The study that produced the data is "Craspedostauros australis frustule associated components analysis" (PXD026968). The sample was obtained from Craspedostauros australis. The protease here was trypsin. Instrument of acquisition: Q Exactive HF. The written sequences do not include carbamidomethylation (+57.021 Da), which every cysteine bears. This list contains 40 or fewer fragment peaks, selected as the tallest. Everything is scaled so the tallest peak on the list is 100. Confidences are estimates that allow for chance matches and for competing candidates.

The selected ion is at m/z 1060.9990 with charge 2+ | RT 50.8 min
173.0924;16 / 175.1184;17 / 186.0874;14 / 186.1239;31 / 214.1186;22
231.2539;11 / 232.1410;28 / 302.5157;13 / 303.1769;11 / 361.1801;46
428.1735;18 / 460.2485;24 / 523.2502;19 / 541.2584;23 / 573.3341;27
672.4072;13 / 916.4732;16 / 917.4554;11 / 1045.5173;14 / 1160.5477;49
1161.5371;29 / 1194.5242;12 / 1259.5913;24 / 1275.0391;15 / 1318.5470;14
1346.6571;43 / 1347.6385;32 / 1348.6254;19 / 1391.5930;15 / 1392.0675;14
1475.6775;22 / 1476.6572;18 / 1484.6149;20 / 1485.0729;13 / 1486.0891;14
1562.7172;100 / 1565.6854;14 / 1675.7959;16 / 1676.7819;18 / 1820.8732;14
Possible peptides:
1. TAEGSISESVDEDEVLVEGR [confident, 99%]
PTMs: none | Formula: C86H141N23O39 | Error: +3.6 ppm | From protein: VWFD domain-containing protein (CAUS1442_LOCUS2812, A0A7R9WQ56) | Position in protein: 393-412 | Protein's organism: Craspedostauros australis | Measured neutral mass: 2119.983 Da | Order not fixed by the main ion series: T1-A2, E3-S5, D13-E14
Peak assignments:
175.1184 → y1
232.1410 → y2
361.1801 → y3
460.2485 → y4
573.3341 → y5
672.4072 → y6
916.4732 → y8
1045.5173 → y9
1160.5477 → y10
1259.5913 → y11
1346.6571 → y12
1475.6775 → y13
1562.7172 → y14
1675.7959 → y15
173.0924 → b2
428.1735 → b5-H2O
541.2584 → b6-H2O